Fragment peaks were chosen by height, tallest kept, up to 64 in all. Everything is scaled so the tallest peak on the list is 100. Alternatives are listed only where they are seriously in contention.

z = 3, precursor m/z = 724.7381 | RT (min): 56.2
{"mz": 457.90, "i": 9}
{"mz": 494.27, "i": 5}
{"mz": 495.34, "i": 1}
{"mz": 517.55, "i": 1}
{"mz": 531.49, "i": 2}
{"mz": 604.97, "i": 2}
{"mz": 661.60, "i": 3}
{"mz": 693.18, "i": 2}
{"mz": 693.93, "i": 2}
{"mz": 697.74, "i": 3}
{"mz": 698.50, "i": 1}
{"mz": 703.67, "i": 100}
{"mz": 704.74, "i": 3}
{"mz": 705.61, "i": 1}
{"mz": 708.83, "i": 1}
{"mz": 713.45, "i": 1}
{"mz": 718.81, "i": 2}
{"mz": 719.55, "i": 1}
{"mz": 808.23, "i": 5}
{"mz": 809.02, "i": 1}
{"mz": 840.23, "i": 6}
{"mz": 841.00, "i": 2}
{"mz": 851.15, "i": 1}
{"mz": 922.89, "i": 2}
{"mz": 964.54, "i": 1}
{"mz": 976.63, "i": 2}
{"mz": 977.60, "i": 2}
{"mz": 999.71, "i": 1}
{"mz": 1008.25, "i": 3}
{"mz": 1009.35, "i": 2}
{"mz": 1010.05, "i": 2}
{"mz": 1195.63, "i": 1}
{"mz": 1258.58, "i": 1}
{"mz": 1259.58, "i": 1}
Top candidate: (tmt)-VIK(tmt)DFM(ox)IQGGDFTAR [99%]
Mods: a TMT 6/10/11-plex tag on the N-terminus, a TMT 6/10/11-plex tag on K3 and oxidation on M6
Formula: C92[13C]8H160N22[15N]2O27S
Calculated monoisotopic mass: 2171.1815 Da
Mass error: +5.1 ppm
Intensity explained: 17%
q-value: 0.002
Source protein: Peptidyl-prolyl cis-trans isomerase C (Ppic, P30412)
Location: 90-104
Precursor neutral mass: 2171.192 Da
Order not fixed by the main ion series: V1-D4, M6-I7, Q8-D11, F12-R15
Peak assignments: [(457.90, "b(4)++"), (494.27, "y(4)+"), (495.34, "y(4)+ isotope"), (531.49, "b(5)++"), (661.60, "b(7)++"), (718.81, "prec-H2O+++"), (840.23, "b(11)++")]

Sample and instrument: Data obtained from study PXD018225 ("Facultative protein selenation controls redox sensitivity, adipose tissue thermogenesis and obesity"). Sample origin: Mus musculus. Cleaved with trypsin. Fragmentation was carried out by CID, with LTQ Orbitrap Velos as the instrument. Fragments were measured at unit resolution, so match them within 0.5 m/z.